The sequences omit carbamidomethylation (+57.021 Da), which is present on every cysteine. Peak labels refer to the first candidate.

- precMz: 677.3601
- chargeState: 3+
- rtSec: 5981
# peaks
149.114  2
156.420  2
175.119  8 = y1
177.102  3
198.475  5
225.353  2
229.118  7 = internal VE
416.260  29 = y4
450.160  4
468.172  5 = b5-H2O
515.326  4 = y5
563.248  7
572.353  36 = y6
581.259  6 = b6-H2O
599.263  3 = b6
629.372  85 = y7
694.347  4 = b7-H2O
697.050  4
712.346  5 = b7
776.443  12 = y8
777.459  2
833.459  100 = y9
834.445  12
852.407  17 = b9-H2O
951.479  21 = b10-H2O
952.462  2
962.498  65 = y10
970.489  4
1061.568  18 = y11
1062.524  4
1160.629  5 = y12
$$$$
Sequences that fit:
- EGPDSLIGTVVEGFGGVGALR (very high)
Elemental formula: C89H144N24O30
Calculated mass: 2029.0480 Da
Precursor error: +5.1 ppm
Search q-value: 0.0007
Protein's organism: Sordaria macrospora
Observed mass: 2029.058 Da

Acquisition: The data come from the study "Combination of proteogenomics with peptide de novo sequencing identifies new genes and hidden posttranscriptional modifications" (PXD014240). This sample is of Sordaria macrospora origin. Recorded for this sample: strain: R19027 (wild type); genotype: wild type; genome: PRJNA391581; material: mycelium; time: 7 days; medium: BMM liquid medium; method: trypsin digestion, pH 8. Digestion of the proteins employed trypsin.